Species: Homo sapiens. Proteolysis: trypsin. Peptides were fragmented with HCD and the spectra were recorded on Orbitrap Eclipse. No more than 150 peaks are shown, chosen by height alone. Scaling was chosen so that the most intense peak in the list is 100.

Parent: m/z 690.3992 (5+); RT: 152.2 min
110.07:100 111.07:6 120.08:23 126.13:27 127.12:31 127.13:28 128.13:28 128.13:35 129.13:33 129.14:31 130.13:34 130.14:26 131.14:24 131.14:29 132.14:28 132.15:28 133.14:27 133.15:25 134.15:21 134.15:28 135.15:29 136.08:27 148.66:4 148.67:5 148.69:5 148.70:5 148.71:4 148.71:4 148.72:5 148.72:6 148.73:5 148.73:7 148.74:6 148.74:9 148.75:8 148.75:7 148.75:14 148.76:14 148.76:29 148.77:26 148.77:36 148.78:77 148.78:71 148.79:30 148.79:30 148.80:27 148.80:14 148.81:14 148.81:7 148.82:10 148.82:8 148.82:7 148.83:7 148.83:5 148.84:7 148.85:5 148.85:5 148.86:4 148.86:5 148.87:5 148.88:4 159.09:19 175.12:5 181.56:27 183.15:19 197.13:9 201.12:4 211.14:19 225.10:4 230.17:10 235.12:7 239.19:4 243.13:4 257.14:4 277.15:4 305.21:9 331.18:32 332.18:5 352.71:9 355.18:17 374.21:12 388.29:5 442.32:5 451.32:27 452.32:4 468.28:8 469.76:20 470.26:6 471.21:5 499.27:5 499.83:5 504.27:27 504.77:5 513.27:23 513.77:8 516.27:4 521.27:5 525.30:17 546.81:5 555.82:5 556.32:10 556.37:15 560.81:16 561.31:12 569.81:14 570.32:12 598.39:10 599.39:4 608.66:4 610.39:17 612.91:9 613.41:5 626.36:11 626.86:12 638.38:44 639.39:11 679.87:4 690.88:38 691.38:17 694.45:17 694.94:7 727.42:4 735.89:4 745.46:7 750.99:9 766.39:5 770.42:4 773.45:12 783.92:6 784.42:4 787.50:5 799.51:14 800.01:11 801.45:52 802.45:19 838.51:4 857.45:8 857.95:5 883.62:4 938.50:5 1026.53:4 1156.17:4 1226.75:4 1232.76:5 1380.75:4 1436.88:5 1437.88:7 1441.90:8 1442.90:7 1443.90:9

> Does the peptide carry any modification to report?
Yes. What should be reported: a TMTpro tag on the N-terminus, a TMTpro tag on K19 and a TMTpro tag on K20.

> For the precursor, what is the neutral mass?
3446.960 Da, i.e. (m/z − 1.00728) × 5.

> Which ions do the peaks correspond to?
y1	451.32
y2	883.62
y2^2	442.32
y3^2	499.83
y4^2	556.37
y5^2	612.91
y6^2	694.45
y7^2	750.99
y8^2	799.51
b1	468.28
b2	525.30
b3	638.38
b4	801.45
b5	938.50
b5^2	469.76
b6^2	513.27
b7^2	569.81
b8^2	626.36
b9	1380.75
b10^2	783.92
b11^2	857.45
b6-18^2	504.27
b7-18^2	560.81
a3	610.39
a4	773.45
internal PLY	374.21
internal WFH	471.21
H immonium	110.07
F immonium	120.08
Y immonium	136.08
W immonium	159.09
whole tag	305.21
tag reporter	126.13
tag reporter	127.12
tag reporter	127.13
tag reporter	128.13
tag reporter	128.13
tag reporter	129.13
tag reporter	129.14
tag reporter	130.13
tag reporter	130.14
tag reporter	131.14
tag reporter	131.14
tag reporter	132.14
tag reporter	132.15
tag reporter	133.14
tag reporter	133.15
tag reporter	134.15
tag reporter	134.15
tag reporter	135.15
H immonium M+1	111.07
y1 M+1	452.32
b5^2 M+1	470.26
b6-18^2 M+1	504.77
b6^2 M+1	513.77
b7-18^2 M+1	561.31
b7^2 M+1	570.32
y5^2 M+1	613.41
b8^2 M+1	626.86
b3 M+1	639.39
y6^2 M+1	694.94
b10^2 M+1	784.42
y8^2 M+1	800.01
b4 M+1	802.45
b11^2 M+1	857.95

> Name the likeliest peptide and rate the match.
[TMTpro]-YGLYHSLLEWFHPLYLLDK[TMTpro]K[TMTpro], near certain, 99%

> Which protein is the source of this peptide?
Tissue alpha-L-fucosidase (FUCA1, P04066), residues 179 to 198.

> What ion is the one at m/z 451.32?
Peak m/z 451.32 -> y1: the last residue (K), charge 1+.

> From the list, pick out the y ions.
y1, y2, y3, y4, y5, y6, y7 and y8.

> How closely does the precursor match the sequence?
The theoretical m/z is 690.3988, which gives an error of +0.6 ppm.